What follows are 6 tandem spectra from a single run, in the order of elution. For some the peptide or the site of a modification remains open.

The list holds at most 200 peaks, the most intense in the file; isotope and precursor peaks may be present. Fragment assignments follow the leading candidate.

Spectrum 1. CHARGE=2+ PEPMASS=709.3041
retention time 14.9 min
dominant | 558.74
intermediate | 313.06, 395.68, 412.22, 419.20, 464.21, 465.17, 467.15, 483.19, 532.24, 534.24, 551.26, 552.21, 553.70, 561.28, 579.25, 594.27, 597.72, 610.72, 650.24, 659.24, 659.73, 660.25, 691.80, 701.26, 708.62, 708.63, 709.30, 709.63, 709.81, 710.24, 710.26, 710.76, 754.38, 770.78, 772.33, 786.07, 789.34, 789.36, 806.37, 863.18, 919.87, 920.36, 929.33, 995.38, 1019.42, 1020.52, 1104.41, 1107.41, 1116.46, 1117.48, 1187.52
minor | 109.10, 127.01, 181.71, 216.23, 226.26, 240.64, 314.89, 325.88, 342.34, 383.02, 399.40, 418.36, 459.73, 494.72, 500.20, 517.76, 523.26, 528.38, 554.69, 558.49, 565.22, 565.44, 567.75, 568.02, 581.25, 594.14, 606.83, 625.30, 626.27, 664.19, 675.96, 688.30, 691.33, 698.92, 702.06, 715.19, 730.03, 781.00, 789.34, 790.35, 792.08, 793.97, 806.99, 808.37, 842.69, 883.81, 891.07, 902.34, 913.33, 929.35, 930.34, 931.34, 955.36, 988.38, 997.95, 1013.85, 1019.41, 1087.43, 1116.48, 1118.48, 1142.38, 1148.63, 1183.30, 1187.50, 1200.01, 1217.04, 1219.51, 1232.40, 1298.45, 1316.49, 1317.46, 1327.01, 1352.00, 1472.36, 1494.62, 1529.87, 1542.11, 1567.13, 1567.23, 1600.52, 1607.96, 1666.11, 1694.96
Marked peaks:
y(9)	1019.42
y(10) +P	1116.48
y(10)++	558.74
y(11) +A	1187.50
y(11)++	594.27
b(9)	988.38
y(4)-H2O	412.22
Match: ETAPTSAY(+79.97)SSPAR, good, 90%
Elemental formula: C56H89N16O25P | Theoretical neutral mass: 1416.5922 Da | Backbone bonds with an ion: 4 of 12 | From protein: Heat shock 70 kDa protein 12A (HSPA12A, O43301) | Location: 14-26 | Organism: Homo sapiens

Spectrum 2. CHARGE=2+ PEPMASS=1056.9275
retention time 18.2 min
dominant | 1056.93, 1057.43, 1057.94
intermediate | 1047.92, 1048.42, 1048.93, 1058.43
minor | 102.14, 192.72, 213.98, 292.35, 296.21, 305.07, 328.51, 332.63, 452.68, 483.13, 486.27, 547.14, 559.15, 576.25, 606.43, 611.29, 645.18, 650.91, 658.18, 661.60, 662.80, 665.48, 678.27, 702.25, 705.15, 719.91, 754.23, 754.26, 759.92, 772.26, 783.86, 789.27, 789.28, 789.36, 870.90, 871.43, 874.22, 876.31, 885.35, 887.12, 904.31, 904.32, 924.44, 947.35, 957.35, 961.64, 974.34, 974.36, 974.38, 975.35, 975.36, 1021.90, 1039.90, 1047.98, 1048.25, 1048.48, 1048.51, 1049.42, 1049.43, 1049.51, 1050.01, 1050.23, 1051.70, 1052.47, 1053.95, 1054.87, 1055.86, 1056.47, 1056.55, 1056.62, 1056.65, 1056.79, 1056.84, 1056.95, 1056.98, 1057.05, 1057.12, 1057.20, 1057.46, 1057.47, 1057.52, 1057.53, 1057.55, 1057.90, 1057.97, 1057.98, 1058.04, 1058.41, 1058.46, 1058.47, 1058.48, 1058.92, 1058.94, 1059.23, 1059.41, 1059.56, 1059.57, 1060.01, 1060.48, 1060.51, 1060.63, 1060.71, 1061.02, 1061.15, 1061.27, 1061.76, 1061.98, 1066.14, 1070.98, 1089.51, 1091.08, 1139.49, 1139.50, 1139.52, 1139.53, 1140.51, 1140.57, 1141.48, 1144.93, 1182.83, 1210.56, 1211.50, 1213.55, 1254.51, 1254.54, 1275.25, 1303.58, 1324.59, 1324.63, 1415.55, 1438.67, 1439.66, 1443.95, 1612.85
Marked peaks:
y(5)	611.29
y(10)	1139.50
y(11) +A	1210.56
y(12) +N	1324.59
y(12)++	662.80
y(14)++ +EL	783.86
y(16)++ +SS	870.90
b(4)	547.14
b(6) +EL	789.27
b(8) +NA	974.34
b(12)	1415.55
b(5)-H2O	658.18
parent-H2O++	1047.92
parent++	1056.93
b(8) iso1	975.35
parent-H2O++ iso1	1048.42
parent-H2O++ iso2	1048.93
parent-H2O++ iso3	1049.43
Match: EY(+79.97)SSELNAPSQESDSHPR, good, 90%
Elemental formula: C83H126N25O38P | Theoretical neutral mass: 2111.8433 Da | Backbone bonds with an ion: 7 of 17 | From protein: RNA-binding protein 25 (RBM25, P49756) | Location: 217-234 | Organism: Homo sapiens

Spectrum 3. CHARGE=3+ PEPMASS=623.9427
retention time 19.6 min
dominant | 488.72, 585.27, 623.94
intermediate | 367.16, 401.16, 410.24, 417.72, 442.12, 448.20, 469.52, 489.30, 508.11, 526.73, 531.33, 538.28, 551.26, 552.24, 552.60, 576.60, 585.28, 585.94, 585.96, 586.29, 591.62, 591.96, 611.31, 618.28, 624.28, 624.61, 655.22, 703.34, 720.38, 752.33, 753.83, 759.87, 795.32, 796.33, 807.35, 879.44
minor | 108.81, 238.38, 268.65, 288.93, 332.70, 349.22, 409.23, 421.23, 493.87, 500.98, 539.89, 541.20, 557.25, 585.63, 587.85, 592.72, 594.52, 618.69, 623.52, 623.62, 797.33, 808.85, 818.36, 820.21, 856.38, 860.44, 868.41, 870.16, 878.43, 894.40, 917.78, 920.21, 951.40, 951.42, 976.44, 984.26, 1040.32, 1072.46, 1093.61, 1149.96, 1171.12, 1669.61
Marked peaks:
y(3) +HPR	409.23
y(4) +E	538.28
y(6) +S(+79.97)I	818.36
y(8) +GT	976.44
y(8)++	488.72
y(13)++	752.33
b(5)	551.26
b(7) +DE	795.32
b(8) +V	894.40
b(9) +G	951.42
b(10)++ +T	526.73
y(6)-H3PO4	720.38
y(6)-NH3++	401.16
y(13)-H3PO4++	703.34
y(14)-H2O++	807.35
b(7) iso1	796.33
b(7) iso2	797.33
Match: THQPSDEVGTS(+79.97)IEHPR, good, 90%
Elemental formula: C74H117N24O31P | Theoretical neutral mass: 1868.8054 Da | Backbone bonds with an ion: 8 of 15 | From protein: Ribonucleases P/MRP protein subunit POP1 (POP1, Q99575) | Location: 752-767 | Organism: Homo sapiens

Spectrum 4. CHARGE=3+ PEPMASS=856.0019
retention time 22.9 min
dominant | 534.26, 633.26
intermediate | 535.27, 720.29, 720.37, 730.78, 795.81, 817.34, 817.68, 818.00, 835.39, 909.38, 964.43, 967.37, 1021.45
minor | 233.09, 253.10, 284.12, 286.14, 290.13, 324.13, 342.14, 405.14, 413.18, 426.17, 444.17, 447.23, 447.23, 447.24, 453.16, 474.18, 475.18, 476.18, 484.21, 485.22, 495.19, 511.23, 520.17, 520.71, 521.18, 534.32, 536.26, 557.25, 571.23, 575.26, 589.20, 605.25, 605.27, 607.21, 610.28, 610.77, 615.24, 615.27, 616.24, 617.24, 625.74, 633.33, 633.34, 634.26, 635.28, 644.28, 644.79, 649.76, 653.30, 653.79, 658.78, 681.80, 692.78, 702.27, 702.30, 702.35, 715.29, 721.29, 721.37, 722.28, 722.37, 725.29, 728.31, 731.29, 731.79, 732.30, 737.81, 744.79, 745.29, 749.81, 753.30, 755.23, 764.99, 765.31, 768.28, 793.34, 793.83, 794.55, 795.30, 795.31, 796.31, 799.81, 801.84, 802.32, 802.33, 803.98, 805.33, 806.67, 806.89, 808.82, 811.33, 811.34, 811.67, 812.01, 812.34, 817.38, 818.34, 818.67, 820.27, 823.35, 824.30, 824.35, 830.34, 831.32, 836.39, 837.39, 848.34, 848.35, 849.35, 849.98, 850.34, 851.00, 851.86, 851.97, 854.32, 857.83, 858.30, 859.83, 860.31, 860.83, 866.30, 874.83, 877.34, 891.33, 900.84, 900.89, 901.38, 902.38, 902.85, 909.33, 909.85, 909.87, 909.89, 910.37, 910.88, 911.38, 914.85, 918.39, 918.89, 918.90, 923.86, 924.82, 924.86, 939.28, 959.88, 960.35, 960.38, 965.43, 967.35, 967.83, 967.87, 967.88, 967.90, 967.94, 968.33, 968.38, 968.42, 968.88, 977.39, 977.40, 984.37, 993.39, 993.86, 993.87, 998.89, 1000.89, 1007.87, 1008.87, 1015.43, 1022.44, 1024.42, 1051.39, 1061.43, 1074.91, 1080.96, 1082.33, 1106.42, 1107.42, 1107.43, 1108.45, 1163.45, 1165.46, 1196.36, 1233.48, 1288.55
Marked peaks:
y(4)	447.23
y(5) +S	534.26
y(6) +V	633.33
y(7) +S	720.37
y(8) +D	835.39
y(9) +E	964.43
y(10) +G	1021.45
y(10)++	511.23
y(11)++ +Q	575.26
y(13)++ +S(+79.97)S	702.27
y(14)++ +G	730.78
y(15)++ +E	795.30
y(16)++ +E	859.83
y(17)++ +Q	923.86
y(18)++ +S	967.37
b(4)	405.14
b(5) +D	520.17
b(6) +I	633.26
b(7) +S	720.29
b(8) +Q	848.35
b(9) +E	977.39
b(10) +E	1106.42
b(11) +G	1163.45
y(7)-H2O	702.35
y(8)-H2O	817.38
y(13)-H3PO4++	653.30
y(14)-H3PO4++	681.80
y(14)-NH3++	722.28
y(17)-H2O++	914.85
y(18)-H3PO4++	918.39
b(6)-H2O	615.24
b(8)-H2O	830.34
b(8)-NH3	831.32
b(9)-NH3	960.38
a(6)	605.25
parent-H3PO4+++	823.35
parent-H2O+++	849.98
parent-NH3+++	850.34
internal TM	233.09
internal QEEG	444.17
internal SQEE	474.18
internal MDDI	475.18
b(5) iso1	521.18
y(5) iso1	535.27
y(5) iso2	536.26
b(6)-H2O iso1	616.24
b(6)-H2O iso2	617.24
b(6) iso1	634.26
b(7) iso1	721.29
y(7) iso1	721.37
y(7) iso2	722.37
y(14)++ iso1	731.29
y(14)++ iso2	731.79
y(8) iso1	836.39
y(8) iso2	837.39
y(18)-H3PO4++ iso1	918.89
y(9) iso1	965.43
y(18)++ iso1	967.87
y(18)++ iso1	967.88
b(10) iso1	1107.43
Match: GTMDDISQEEGS(+79.97)SQGEDSVSGSQR, tentative, 50%; alternatively GTMDDISQEEGSS(+79.97)QGEDSVSGSQR, tentative, 45%
From protein: Structural maintenance of chromosomes protein 1A (SMC1A, Q14683) | Location: 945-968 | Organism: Homo sapiens

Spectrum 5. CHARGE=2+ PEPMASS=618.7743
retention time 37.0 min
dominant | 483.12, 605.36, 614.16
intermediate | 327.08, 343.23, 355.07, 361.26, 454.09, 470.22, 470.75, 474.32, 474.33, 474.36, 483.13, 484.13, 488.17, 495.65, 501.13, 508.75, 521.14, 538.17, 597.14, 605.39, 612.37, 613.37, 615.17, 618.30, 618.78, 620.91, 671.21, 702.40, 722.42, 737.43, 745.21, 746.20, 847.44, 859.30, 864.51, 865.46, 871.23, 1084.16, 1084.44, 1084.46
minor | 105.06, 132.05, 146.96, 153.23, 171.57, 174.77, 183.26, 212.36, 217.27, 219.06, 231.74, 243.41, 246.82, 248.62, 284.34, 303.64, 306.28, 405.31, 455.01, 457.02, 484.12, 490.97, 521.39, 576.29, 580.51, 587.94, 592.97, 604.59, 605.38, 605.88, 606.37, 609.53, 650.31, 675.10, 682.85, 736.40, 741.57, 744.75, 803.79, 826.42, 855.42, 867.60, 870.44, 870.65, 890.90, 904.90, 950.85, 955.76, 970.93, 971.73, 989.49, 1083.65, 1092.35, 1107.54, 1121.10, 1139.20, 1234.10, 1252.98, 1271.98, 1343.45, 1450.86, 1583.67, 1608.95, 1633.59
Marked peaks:
y(4)	474.33
y(5) +M	605.36
y(6) +M	736.40
b(3) +EY(+79.97)Q	501.13
y(3)-H2O	343.23
y(7)-NH3	847.44
b(2)-H2O	355.07
b(3)-H2O	483.13
b(3)-NH3	484.12
b(4)-H2O	614.16
b(5)-H2O	745.21
b(5)-NH3	746.20
parent++	618.78
b(3)-H2O iso1	484.13
b(4)-H2O iso1	615.17
Match: EY(+79.97)QMMLLTK, good, 90%
Elemental formula: C51H86N11O18PS2 | Theoretical neutral mass: 1235.5331 Da | Backbone bonds with an ion: 3 of 8 | From protein: Arginine/serine-rich protein PNISR (PNISR, Q8TF01) | Location: 331-339 | Organism: Homo sapiens

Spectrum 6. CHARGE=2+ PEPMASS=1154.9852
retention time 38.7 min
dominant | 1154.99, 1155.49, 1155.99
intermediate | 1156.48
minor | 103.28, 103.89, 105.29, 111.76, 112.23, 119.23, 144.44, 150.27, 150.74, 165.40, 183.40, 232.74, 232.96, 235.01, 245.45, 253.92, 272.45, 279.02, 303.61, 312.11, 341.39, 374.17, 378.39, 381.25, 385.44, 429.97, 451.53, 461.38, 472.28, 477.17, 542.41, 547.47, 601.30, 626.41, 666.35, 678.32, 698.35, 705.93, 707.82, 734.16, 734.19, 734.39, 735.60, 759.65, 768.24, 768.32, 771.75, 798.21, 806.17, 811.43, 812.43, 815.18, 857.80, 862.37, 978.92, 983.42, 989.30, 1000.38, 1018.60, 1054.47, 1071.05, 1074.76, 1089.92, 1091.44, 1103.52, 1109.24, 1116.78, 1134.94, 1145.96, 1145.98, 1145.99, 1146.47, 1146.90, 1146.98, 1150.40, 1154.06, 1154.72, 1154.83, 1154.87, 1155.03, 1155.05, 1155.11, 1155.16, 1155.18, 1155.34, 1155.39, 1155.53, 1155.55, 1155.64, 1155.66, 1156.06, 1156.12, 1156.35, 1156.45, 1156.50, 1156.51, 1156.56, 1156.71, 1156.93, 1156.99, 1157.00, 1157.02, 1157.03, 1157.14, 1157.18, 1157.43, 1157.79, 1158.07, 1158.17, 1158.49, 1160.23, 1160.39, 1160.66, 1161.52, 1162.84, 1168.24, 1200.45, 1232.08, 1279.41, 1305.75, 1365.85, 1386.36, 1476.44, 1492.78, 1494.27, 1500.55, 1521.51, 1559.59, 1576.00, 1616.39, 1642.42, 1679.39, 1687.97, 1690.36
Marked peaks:
y(5)	601.30
y(6) +P	698.35
y(7) +I	811.43
b(6)	678.32
parent-H2O++	1145.98
parent-NH3++	1146.47
parent++	1154.99
parent-NH3++ iso1	1146.98
Match: KEDGTFY(+79.97)EFGEDIPEAPER, tentative, 60%

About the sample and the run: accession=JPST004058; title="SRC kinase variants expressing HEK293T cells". Sample from Homo sapiens. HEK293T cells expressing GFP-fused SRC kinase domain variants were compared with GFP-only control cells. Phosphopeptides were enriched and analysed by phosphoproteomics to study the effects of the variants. Sample details: strain: HEK293T; material: cell lysate; extract: TiO2 phosphopeptide enrichment. Enzymatic digestion was performed using trypsin.